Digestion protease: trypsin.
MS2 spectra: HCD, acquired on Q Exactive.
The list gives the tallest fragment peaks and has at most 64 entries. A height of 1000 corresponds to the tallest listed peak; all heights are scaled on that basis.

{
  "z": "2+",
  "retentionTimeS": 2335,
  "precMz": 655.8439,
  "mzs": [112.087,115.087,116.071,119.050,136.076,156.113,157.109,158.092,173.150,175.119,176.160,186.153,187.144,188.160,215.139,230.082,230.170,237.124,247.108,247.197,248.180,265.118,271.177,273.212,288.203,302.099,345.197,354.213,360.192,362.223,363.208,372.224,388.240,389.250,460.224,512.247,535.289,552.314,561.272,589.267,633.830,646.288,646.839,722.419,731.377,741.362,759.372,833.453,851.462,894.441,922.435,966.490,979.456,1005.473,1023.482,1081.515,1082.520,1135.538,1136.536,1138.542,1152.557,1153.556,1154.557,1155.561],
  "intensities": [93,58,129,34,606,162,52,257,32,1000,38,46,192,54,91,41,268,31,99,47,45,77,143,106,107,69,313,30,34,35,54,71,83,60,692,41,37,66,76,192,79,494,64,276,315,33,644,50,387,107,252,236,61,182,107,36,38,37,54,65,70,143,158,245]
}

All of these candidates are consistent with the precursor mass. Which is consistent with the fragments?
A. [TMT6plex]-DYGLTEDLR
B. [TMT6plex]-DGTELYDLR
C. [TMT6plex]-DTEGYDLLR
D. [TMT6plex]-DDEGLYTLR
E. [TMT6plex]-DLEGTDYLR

The answer is D.

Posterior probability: 0.99
Marked peaks:
175.119: y1
460.224: b2
759.372: b5
136.076: imm Y
646.288: b4
851.462: y7
731.377: a5
345.197: b1
722.419: y6
230.170: tag ion
158.092: y1-NH3
922.435: b6
966.490: y8
187.144: int TL-CO
589.267: b3
1005.473: b7-H2O
271.177: y2-NH3
1023.482: b7
894.441: a6
288.203: y2
247.108: int YT-H2O
112.087: imm R-NH3
215.139: int TL
265.118: int YT
561.272: a3
372.224: y3-NH3
302.099: int DEG
552.314: y4
646.839: parent-H2O^2
389.250: y3
157.109: y1-H2O
833.453: y7-H2O
535.289: y4-NH3
741.362: b5-H2O
237.124: int YT-CO